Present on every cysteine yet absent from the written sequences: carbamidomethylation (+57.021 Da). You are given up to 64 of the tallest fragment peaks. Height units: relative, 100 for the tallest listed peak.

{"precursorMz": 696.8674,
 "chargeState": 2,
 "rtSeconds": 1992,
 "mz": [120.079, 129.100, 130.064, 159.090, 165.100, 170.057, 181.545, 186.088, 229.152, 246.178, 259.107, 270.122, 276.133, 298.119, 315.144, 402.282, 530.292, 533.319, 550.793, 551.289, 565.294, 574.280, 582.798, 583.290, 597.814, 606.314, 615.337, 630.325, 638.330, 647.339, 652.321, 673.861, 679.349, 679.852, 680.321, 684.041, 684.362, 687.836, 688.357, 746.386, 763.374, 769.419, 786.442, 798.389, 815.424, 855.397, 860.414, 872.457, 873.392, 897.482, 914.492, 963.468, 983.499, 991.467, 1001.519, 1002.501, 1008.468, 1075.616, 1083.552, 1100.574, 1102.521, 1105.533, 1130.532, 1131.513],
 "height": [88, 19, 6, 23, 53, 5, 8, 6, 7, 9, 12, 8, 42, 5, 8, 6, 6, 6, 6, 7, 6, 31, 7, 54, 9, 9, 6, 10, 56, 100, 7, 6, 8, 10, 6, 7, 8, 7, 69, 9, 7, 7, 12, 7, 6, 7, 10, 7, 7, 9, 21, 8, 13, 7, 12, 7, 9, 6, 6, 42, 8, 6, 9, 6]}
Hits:
* FQWQRNMRKV [confident]
Molecular formula: C62H97N21O14S | Precursor mass error: -3.0 ppm | Explained intensity: 48% | Backbone bonds with an ion: 5 of 9 | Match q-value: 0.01 | Protein: Lactotransferrin (LTF, P02788) | Taxon: Homo sapiens | Observed mass: 1391.720 Da | Order not shown by the fragments: F1-Q2, W3-N6
Peak assignments:
imm(F)	120.079
prec-NH3^2+	688.357
b9^2+	638.330
y8-NH3	1100.574
b2	276.133
b8^2+	574.280
imm(W)	159.090
y7-NH3	914.492
y6-NH3	786.442
b2-NH3	259.107
b6	860.414
b8-NH3	1130.532
y2	246.178
internal QW	315.144
y8-NH3^2+ M+1	551.289
y2-NH3	229.152
b7	991.467
y8-NH3^2+	550.793
y4	533.319
y3	402.282

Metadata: The sample was taken from Homo sapiens. Experimental condition: material: tear fluid; extract: endogenous peptides (10 kDa filtrate). There was no protease digestion in this experiment. Which instrument and fragmentation? Orbitrap Eclipse and HCD.